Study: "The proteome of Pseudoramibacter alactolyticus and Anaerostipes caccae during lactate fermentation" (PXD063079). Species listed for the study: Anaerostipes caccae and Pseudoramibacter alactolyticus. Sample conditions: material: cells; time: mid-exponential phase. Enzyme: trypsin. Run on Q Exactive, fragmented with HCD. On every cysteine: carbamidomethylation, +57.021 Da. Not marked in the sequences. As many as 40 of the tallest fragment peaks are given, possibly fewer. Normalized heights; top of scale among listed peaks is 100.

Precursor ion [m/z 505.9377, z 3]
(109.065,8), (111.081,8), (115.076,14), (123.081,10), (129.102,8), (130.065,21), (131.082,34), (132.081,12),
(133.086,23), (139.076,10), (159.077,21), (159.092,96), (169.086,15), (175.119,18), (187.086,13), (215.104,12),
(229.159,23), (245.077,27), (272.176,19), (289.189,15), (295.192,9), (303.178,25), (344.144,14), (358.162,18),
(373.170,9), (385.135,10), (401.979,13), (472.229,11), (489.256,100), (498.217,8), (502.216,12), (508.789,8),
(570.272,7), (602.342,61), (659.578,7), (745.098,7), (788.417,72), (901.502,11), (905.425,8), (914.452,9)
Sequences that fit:
#1 SAVDELLWIWQR - 99%
Formula: C71H106N18O19 | Error: +2.0 ppm | Matched intensity: 66% | Bonds covered: 9 of 11 | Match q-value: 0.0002 | From protein: Thymidylate synthase (thyA, B0M929) | Species: Anaerostipes caccae
What each peak is:
ion	m/z
y1+	175.119
y2+	303.178
y3+	489.256
y4+	602.342
y5+	788.417
y6+	901.502
b2+	159.077
b4+	373.170
b5+	502.216
b8+	914.452
y3-NH3+	472.229
a2+	131.082
internal VD	215.104
internal DE	245.077
internal VDE	344.144
internal DEL	358.162
W immonium	159.092